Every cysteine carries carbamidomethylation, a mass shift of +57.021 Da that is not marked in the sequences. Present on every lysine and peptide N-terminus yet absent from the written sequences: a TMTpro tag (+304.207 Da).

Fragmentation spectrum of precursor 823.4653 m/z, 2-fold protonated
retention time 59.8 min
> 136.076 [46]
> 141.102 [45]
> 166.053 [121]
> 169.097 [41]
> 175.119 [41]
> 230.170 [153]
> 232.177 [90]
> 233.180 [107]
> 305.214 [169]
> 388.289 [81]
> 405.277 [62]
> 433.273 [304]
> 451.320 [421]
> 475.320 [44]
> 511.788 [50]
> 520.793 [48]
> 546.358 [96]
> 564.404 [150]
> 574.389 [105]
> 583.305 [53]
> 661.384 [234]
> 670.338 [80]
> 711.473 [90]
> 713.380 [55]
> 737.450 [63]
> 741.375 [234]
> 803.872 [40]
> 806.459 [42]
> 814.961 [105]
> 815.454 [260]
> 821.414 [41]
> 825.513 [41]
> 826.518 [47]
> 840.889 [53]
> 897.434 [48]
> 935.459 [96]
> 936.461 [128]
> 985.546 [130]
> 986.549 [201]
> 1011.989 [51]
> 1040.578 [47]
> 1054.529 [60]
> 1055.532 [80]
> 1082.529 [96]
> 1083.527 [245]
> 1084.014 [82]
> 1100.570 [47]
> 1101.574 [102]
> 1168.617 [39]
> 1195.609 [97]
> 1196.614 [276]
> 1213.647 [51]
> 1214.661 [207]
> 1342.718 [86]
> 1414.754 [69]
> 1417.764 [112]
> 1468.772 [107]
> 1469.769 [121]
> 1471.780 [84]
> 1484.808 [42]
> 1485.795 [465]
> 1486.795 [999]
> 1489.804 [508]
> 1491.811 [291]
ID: QLDCNFLK (confidence 99%)
Mods: only the fixed ones; Monoisotopic mass: 1644.9155 Da; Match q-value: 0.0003; Protein's organism: Mus musculus; Measured neutral mass: 1644.916 Da; Order not shown by the fragments: none
Fragment annotation: 305.214 [tag ion] | 405.277 [a1] | 433.273 [b1] | 451.320 [y1] | 546.358 [b2] | 564.404 [y2] | 661.384 [b3] | 711.473 [y3] | 821.414 [b4] | 825.513 [y4] | 935.459 [b5] | 985.546 [y5] | 1054.529 [a6] | 1082.529 [b6] | 1100.570 [y6] | 1195.609 [b7] | 1213.647 [y7]

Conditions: Source species: Mus musculus. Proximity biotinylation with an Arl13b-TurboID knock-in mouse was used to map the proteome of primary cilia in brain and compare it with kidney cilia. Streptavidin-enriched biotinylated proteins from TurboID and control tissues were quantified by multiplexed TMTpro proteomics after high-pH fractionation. Experimental condition: extract: streptavidin-enriched biotinylated proteins; fraction: fraction 7. Protease used: trypsin. Precursors were fragmented using HCD.